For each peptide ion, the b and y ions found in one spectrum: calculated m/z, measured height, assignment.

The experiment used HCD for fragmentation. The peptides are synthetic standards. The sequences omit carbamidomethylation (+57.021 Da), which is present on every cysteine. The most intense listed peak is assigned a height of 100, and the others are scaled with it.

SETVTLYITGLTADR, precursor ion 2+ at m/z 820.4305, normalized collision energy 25
Masse 175.119, Int. 5 [y1]
Masse 217.082, Int. 10 [b2]
Masse 290.146, Int. 3 [y2]
Masse 318.130, Int. 18 [b3]
Masse 361.183, Int. 5 [y3]
Masse 417.198, Int. 6 [b4]
Masse 462.231, Int. 14 [y4]
Masse 518.246, Int. 10 [b5]
Masse 575.315, Int. 7 [y5]
Masse 631.330, Int. 7 [b6]
Masse 632.336, Int. 41 [y6]
Masse 733.384, Int. 52 [y7]
Masse 794.393, Int. 6 [b7]
Masse 846.468, Int. 52 [y8]
Masse 907.477, Int. 3 [b8]
Masse 1008.525, Int. 3 [b9]
Masse 1009.531, Int. 100 [y9]
Masse 1122.615, Int. 34 [y10]
Masse 1223.663, Int. 54 [y11]
Masse 1322.731, Int. 8 [y12]
Masse 1423.779, Int. 4 [y13]

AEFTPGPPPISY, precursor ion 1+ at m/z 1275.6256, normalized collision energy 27
Masse 449.203, Int. 3 [b4]
Masse 479.250, Int. 1 [y4]
Masse 576.303, Int. 17 [y5]
Masse 603.277, Int. 2 [b6]
Masse 673.356, Int. 67 [y6]
Masse 700.330, Int. 4 [b7]
Masse 730.377, Int. 6 [y7]
Masse 797.383, Int. 2 [b8]
Masse 827.430, Int. 100 [y8]
Masse 928.477, Int. 8 [y9]
Masse 1007.520, Int. 5 [b10]
Masse 1075.546, Int. 1 [y10]
Masse 1094.552, Int. 4 [b11]

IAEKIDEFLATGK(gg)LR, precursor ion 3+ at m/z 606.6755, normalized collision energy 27
Masse 175.119, Int. 5 [y1]
Masse 185.128, Int. 10 [b2]
Masse 288.203, Int. 6 [y2]
Masse 294.185, Int. 2 [y4^2]
Masse 314.171, Int. 2 [b3]
Masse 344.709, Int. 22 [y5^2]
Masse 380.227, Int. 11 [y6^2]
Masse 400.213, Int. 4 [b7^2]
Masse 436.769, Int. 6 [y7^2]
Masse 442.266, Int. 2 [b4]
Masse 473.748, Int. 11 [b8^2]
Masse 530.290, Int. 6 [b9^2]
Masse 530.341, Int. 5 [y3]
Masse 555.350, Int. 2 [b5]
Masse 565.808, Int. 5 [b10^2]
Masse 587.362, Int. 63 [y4]
Masse 616.332, Int. 5 [b11^2]
Masse 670.377, Int. 6 [b6]
Masse 688.410, Int. 88 [y5]
Masse 752.928, Int. 2 [y12^2]
Masse 759.447, Int. 100 [y6]
Masse 799.420, Int. 33 [b7]
Masse 817.449, Int. 10 [y13^2]
Masse 852.968, Int. 12 [y14^2]
Masse 872.531, Int. 15 [y7]
Masse 946.488, Int. 93 [b8]
Masse 1019.600, Int. 2 [y8]
Masse 1059.572, Int. 20 [b9]
Masse 1130.609, Int. 8 [b10]

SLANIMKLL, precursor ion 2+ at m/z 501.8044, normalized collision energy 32
Masse 132.102, Int. 29 [y1]
Masse 201.123, Int. 100 [b2]
Masse 245.186, Int. 35 [y2]
Masse 272.160, Int. 9 [b3]
Masse 373.281, Int. 40 [y3]
Masse 386.203, Int. 11 [b4]
Masse 499.287, Int. 11 [b5]
Masse 504.321, Int. 33 [y4]
Masse 617.405, Int. 10 [y5]
Masse 731.448, Int. 12 [y6]
Masse 802.486, Int. 37 [y7]
Masse 871.507, Int. 10 [b8]

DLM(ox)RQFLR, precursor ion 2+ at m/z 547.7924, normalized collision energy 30
Masse 175.119, Int. 78 [y1]
Masse 229.118, Int. 14 [b2]
Masse 288.203, Int. 5 [y2]
Masse 330.660, Int. 2 [b5^2]
Masse 360.219, Int. 6 [y5^2]
Masse 433.737, Int. 5 [y6^2]
Masse 435.271, Int. 11 [y3]
Masse 490.279, Int. 100 [y7^2]
Masse 532.255, Int. 3 [b4]
Masse 563.330, Int. 17 [y4]
Masse 660.313, Int. 2 [b5]
Masse 807.382, Int. 11 [b6]
Masse 920.466, Int. 23 [b7]

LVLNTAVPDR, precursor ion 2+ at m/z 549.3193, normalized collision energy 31
Masse 175.119, Int. 21 [y1]
Masse 213.160, Int. 75 [b2]
Masse 290.146, Int. 1 [y2]
Masse 326.244, Int. 6 [b3]
Masse 387.199, Int. 51 [y3]
Masse 440.287, Int. 1 [b4]
Masse 486.267, Int. 27 [y4]
Masse 541.334, Int. 2 [b5]
Masse 557.304, Int. 46 [y5]
Masse 658.352, Int. 47 [y6]
Masse 772.395, Int. 73 [y7]
Masse 885.479, Int. 100 [y8]
Masse 984.547, Int. 7 [y9]

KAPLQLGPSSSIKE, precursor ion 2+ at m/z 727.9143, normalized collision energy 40
Masse 148.060, Int. 7 [y1]
Masse 200.139, Int. 14 [b2]
Masse 276.155, Int. 100 [y2]
Masse 389.239, Int. 11 [y3]
Masse 476.271, Int. 11 [y4]
Masse 538.335, Int. 7 [b5]
Masse 563.304, Int. 11 [y5]
Masse 628.348, Int. 7 [y12^2]
Masse 650.336, Int. 7 [y6]
Masse 651.419, Int. 11 [b6]
Masse 708.440, Int. 18 [b7]
Masse 747.388, Int. 21 [y7]
Masse 804.410, Int. 50 [y8]
Masse 917.494, Int. 25 [y9]
Masse 1045.552, Int. 7 [y10]
Masse 1066.589, Int. 7 [b11]
Masse 1158.636, Int. 11 [y11]
Masse 1255.689, Int. 11 [y12]

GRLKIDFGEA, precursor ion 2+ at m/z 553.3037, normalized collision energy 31
Masse 214.130, Int. 10 [b2]
Masse 219.098, Int. 10 [y2]
Masse 276.119, Int. 10 [y3]
Masse 327.214, Int. 10 [b3]
Masse 342.214, Int. 19 [b6^2]
Masse 415.748, Int. 35 [b7^2]
Masse 423.187, Int. 13 [y4]
Masse 444.259, Int. 23 [b8^2]
Masse 455.309, Int. 32 [b4]
Masse 508.780, Int. 97 [b9^2]
Masse 568.393, Int. 35 [b5]
Masse 683.420, Int. 100 [b6]
Masse 830.488, Int. 29 [b7]
Masse 887.510, Int. 42 [b8]
Masse 1016.552, Int. 6 [b9]

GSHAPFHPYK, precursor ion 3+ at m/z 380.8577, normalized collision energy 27
Masse 145.061, Int. 8 [b2]
Masse 147.113, Int. 22 [y1]
Masse 204.118, Int. 19 [y3^2]
Masse 272.648, Int. 10 [y4^2]
Masse 282.120, Int. 21 [b3]
Masse 310.176, Int. 32 [y2]
Masse 346.182, Int. 3 [y5^2]
Masse 353.157, Int. 30 [b4]
Masse 367.672, Int. 23 [b7^2]
Masse 394.708, Int. 32 [y6^2]
Masse 407.229, Int. 100 [y3]
Masse 416.198, Int. 5 [b8^2]
Masse 430.227, Int. 22 [y7^2]
Masse 450.210, Int. 8 [b5]
Masse 497.730, Int. 3 [b9^2]
Masse 498.756, Int. 9 [y8^2]
Masse 544.288, Int. 9 [y4]
Masse 597.278, Int. 21 [b6]
Masse 691.356, Int. 10 [y5]
Masse 734.337, Int. 8 [b7]
Masse 788.409, Int. 15 [y6]
Masse 859.446, Int. 2 [y7]

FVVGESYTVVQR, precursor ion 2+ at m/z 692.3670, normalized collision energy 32
Masse 175.119, Int. 15 [y1]
Masse 247.144, Int. 67 [b2]
Masse 303.178, Int. 10 [y2]
Masse 346.213, Int. 3 [b3]
Masse 402.246, Int. 14 [y3]
Masse 403.234, Int. 4 [b4]
Masse 501.314, Int. 12 [y4]
Masse 532.277, Int. 2 [b5]
Masse 602.362, Int. 29 [y5]
Masse 765.425, Int. 26 [y6]
Masse 852.457, Int. 56 [y7]
Masse 981.500, Int. 19 [y8]
Masse 982.488, Int. 4 [b9]
Masse 1038.521, Int. 100 [y9]
Masse 1137.590, Int. 80 [y10]
Masse 1236.658, Int. 2 [y11]

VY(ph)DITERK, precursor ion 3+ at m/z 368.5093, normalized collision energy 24
Masse 147.113, Int. 3 [y1]
Masse 152.111, Int. 8 [y2^2]
Masse 267.156, Int. 8 [y4^2]
Masse 303.214, Int. 8 [y2]
Masse 323.698, Int. 17 [y5^2]
Masse 343.105, Int. 8 [b2]
Masse 381.211, Int. 13 [y6^2]
Masse 432.257, Int. 24 [y3]
Masse 458.132, Int. 34 [b3]
Masse 479.208, Int. 2 [b7^2]
Masse 502.726, Int. 100 [y7^2]
Masse 533.304, Int. 30 [y4]
Masse 571.216, Int. 7 [b4]
Masse 646.388, Int. 6 [y5]
Masse 761.415, Int. 2 [y6]

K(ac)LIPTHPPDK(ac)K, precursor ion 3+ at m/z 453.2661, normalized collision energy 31
Masse 147.113, Int. 4 [y1]
Masse 265.153, Int. 2 [y4^2]
Masse 284.197, Int. 32 [b2]
Masse 313.679, Int. 26 [y5^2]
Masse 317.218, Int. 33 [y2]
Masse 366.724, Int. 2 [b6^2]
Masse 382.208, Int. 15 [y6^2]
Masse 397.281, Int. 20 [b3]
Masse 432.245, Int. 3 [y3]
Masse 432.732, Int. 3 [y7^2]
Masse 481.259, Int. 51 [y8^2]
Masse 529.298, Int. 23 [y4]
Masse 537.801, Int. 15 [y9^2]
Masse 595.381, Int. 2 [b5]
Masse 626.351, Int. 100 [y5]
Masse 732.440, Int. 2 [b6]
Masse 763.410, Int. 7 [y6]
Masse 864.457, Int. 5 [y7]
Masse 961.510, Int. 13 [y8]

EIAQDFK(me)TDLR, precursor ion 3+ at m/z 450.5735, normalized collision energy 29
Masse 175.119, Int. 7 [y1]
Masse 243.134, Int. 4 [b2]
Masse 288.203, Int. 100 [y2]
Masse 323.698, Int. 6 [y5^2]
Masse 397.232, Int. 58 [y6^2]
Masse 403.230, Int. 2 [y3]
Masse 454.745, Int. 27 [y7^2]
Masse 504.278, Int. 9 [y4]
Masse 518.775, Int. 26 [y8^2]
Masse 554.293, Int. 88 [y9^2]
Masse 610.835, Int. 2 [y10^2]
Masse 646.388, Int. 3 [y5]
Masse 793.457, Int. 3 [y6]
Masse 908.484, Int. 6 [y7]